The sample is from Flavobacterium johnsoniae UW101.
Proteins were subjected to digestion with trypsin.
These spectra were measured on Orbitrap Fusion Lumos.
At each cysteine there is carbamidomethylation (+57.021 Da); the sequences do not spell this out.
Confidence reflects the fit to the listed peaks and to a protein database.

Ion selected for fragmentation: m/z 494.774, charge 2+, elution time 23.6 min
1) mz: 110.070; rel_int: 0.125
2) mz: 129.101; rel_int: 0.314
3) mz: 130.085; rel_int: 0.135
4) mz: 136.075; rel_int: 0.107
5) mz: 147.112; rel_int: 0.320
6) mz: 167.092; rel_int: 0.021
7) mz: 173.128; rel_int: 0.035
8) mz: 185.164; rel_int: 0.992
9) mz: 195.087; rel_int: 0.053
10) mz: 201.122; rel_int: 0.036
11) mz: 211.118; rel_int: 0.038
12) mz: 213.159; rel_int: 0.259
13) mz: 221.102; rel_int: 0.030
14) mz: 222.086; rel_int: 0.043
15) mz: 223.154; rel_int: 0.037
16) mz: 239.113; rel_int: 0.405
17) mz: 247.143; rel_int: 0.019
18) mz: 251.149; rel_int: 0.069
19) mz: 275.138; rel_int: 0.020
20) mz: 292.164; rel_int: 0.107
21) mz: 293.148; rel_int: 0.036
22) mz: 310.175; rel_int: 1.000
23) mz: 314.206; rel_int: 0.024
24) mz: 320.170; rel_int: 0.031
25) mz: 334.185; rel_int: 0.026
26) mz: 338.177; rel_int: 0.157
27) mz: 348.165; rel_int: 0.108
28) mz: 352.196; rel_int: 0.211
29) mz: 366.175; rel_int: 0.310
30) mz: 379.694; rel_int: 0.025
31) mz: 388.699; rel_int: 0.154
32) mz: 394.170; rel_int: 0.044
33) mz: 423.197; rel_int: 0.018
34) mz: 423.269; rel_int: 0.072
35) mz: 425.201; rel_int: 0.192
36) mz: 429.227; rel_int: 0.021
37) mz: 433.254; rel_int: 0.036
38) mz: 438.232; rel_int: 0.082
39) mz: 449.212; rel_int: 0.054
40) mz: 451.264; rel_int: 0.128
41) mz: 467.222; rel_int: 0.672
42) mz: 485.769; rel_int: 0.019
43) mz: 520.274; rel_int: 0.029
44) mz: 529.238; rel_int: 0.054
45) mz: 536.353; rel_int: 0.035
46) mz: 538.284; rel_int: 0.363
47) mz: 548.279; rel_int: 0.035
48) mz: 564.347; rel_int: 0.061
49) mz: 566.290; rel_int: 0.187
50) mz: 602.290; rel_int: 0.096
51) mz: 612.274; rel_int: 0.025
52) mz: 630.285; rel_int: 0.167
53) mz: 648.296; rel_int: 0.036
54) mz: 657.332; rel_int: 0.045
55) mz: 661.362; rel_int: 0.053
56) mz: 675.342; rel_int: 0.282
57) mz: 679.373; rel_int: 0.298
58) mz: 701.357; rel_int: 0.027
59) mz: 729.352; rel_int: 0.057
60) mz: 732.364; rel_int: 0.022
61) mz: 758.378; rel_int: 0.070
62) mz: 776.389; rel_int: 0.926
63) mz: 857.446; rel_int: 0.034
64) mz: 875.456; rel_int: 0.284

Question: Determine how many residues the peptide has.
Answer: Length: 8 residues.

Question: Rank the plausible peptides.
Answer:
1. IVTHLDYK (prob. 99%)

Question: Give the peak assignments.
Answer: y2 = 310.175; a2 = 185.164; y6 = 776.389; internal THLD = 467.222; internal TH = 239.113; y4 = 538.284; y1 = 147.112; y1-18 = 129.101; internal HLD = 366.175; b6 = 679.373; y7 = 875.456; y5 = 675.342; b2 = 213.159; internal THL = 352.196; y3 = 425.201; y5^2+ = 338.177; y6^2+ = 388.699; y1-17 = 130.085; b4 = 451.264; imm(H) = 110.070; imm(Y) = 136.075; y2-18 = 292.164; y7^2+ = 438.232; a4 = 423.269; y6-18 = 758.378; internal HL = 251.149; b5 = 564.347; internal HLDY = 529.238; b6-18 = 661.362; y5-18 = 657.332; internal TH-28 = 211.118; internal HL-28 = 223.154; internal VT = 201.122; y2-17 = 293.148; b4-18 = 433.254; internal VT-28 = 173.128; a5 = 536.353; y7-18 = 857.446; internal TH-18 = 221.102; y4-18 = 520.274; internal THL-18 = 334.185; y6-18^2+ = 379.694; b3 = 314.206; y7-18^2+ = 429.227; parent-18^2+ = 485.769

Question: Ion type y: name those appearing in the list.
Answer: y1, y2, y3, y4, y5, y6 and y7.

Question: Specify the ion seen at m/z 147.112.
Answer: The signal at m/z 147.112 corresponds to y1, namely the last residue (K), charge 1+.

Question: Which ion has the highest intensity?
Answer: m/z 310.175 is identified as y2, representing the last 2 residues (YK), charge 1+.

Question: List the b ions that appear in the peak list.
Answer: b2, b3, b4, b5 and b6.